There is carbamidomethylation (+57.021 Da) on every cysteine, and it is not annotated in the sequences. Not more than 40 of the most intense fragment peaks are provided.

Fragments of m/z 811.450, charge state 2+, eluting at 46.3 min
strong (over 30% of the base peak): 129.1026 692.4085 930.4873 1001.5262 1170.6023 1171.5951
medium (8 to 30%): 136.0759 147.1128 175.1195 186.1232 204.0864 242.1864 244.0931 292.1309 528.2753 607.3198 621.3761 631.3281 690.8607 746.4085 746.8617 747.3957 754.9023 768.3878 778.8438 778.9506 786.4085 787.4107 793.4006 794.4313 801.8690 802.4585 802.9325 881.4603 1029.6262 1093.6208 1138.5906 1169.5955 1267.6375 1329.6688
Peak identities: [(129.1026, "y1-H2O"), (147.1128, "y1"), (242.1864, "b2"), (621.3761, "b5"), (631.3281, "b13++"), (690.8607, "y14++"), (692.4085, "b6"), (746.4085, "y8"), (754.9023, "y15++"), (802.4585, "p-H2O++"), (802.9325, "p-NH3++"), (930.4873, "y10"), (1001.5262, "y11"), (1138.5906, "y12"), (1267.6375, "y13")]
Putative peptide: IKIEHAPSPSSGGTLK
Certainty: very high, 99%
Not ruled out: none
Mods: none; Molecular formula: C71H120N20O23; Calculated monoisotopic mass: 1620.8835 Da; Share of listed intensity explained: 49%; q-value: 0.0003; Source protein: Cyclin-dependent kinase 13 (CDK13, Q14004)

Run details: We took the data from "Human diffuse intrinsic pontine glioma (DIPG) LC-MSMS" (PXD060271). Source organism: Homo sapiens. Proteolysis was carried out with trypsin. Measured on Q Exactive HF (HCD).